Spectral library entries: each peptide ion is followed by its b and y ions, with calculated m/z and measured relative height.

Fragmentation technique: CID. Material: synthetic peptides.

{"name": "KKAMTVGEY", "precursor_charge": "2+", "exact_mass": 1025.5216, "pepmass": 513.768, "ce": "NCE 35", "mz_array": [182.081,257.197,311.124,328.234,330.199,358.710,368.145,423.231,449.721,459.275,467.214,560.323,568.261,659.391,699.302,716.412,770.339,845.455,898.434], "intensity_array": [4299,700,600,600,200,200,1700,10000,300,2500,1300,1700,1300,6499,1100,2100,700,7202,1899], "ann": ["y1+","b2+","y2+","b3+","b6++","b7++","y3+","b8++","y8++","b4+","y4+","b5+","y5+","b6+","y6+","b7+","y7+","b8+","y8+"]}

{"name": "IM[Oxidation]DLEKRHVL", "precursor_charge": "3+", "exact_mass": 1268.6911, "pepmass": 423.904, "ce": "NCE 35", "mz_array": [231.170,261.127,326.716,376.154,391.238,447.780,505.293,520.271,524.330,569.805,578.811,618.280,652.425], "intensity_array": [200,500,2300,500,200,1200,4199,400,200,1300,10000,600,100], "ann": ["y2+","b2+","y5++","b3+","y6++","y7++","y8++","b8++","y4+","b9++","y9++","b5+","y5+"]}

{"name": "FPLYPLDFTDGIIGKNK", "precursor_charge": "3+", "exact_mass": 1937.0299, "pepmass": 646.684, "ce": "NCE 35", "mz_array": [245.128,261.156,280.182,358.213,365.235,422.748,446.272,473.272,521.276,546.806,559.356,604.320,618.329,660.862,672.440,709.388,729.462,731.413,790.920,839.448,844.489,846.440,847.462,895.988,896.469,945.536,993.508,1092.605,1209.583,1266.604,1379.688], "intensity_array": [555,333,222,667,1222,111,1222,778,1445,1333,1556,667,1667,333,222,6777,889,222,7667,445,555,889,10000,1445,1556,222,333,222,445,555,222], "ann": ["b2+","y2+","y5++","b3+","y7++","y8++","y4+","y9++","b4+","y10++","y5+","y11++","b5+","y12++","y6+","y13++","y7+","b6+","y14++","b15++","y8+","b7+","y15++","y16++","b16++","y9+","b8+","y10+","b10+","b11+","b12+"]}

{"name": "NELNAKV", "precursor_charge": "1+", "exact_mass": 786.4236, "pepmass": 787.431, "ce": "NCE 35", "mz_array": [244.093,246.181,317.218,357.177,431.261,471.220,542.257,544.345,670.352,673.388], "intensity_array": [1100,400,600,2300,1500,2000,10000,3101,2100,400], "ann": ["b2+","y2+","y3+","b3+","y4+","b4+","b5+","y5+","b6+","y6+"]}

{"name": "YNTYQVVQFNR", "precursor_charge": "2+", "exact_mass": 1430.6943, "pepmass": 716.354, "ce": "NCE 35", "mz_array": [278.114,289.162,379.161,436.230,445.746,527.277,542.225,564.289,577.801,634.823,663.357,670.283,762.426,769.352,868.420,890.484,996.479,1053.548,1143.547,1154.595,1257.590], "intensity_array": [1600,1300,1200,4600,200,200,800,10000,500,300,7998,1400,5400,2300,2900,6602,1899,3301,1100,3601,800], "ann": ["b2+","y2+","b3+","y3+","y7++","y8++","b4+","y4+","y9++","y10++","y5+","b5+","y6+","b6+","b7+","y7+","b8+","y8+","b9+","y9+","b10+"]}

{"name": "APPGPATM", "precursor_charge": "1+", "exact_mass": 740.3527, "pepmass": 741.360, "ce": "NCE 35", "mz_array": [323.171,419.196,491.261,573.270,592.309], "intensity_array": [200,400,100,10000,300], "ann": ["b4+","y4+","b6+","y6+","b7+"]}

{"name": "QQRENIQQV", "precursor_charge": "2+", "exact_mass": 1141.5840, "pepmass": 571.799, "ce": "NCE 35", "mz_array": [246.145,257.124,271.638,374.203,385.201,413.226,443.741,449.230,487.287,507.770,513.260,542.268,601.330,656.311,730.373,769.395,886.474,897.454], "intensity_array": [3186,879,220,3296,1099,1099,220,2087,1758,220,10000,439,439,769,330,4834,1538,6265], "ann": ["y2+","b2+","b4++","y3+","b6++","b3+","y7++","b7++","y4+","y8++","b8++","b4+","y5+","b5+","y6+","b6+","y7+","b7+"]}

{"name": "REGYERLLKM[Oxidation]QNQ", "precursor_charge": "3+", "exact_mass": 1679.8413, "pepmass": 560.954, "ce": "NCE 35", "mz_array": [261.119,286.151,389.178,396.193,452.735,506.236,509.277,523.792,536.213,573.325,635.278,646.843,664.308,698.356,710.872,762.877,767.893,777.392,890.476], "intensity_array": [519,260,130,1948,1039,2467,9482,909,519,2338,1039,1299,519,519,3118,519,10000,1169,130], "ann": ["y2+","b2+","y3+","b6++","b7++","b4+","b8++","y8++","y4+","b9++","b5+","b10++","y5+","y11++","b11++","y12++","b12++","y6+","y7+"]}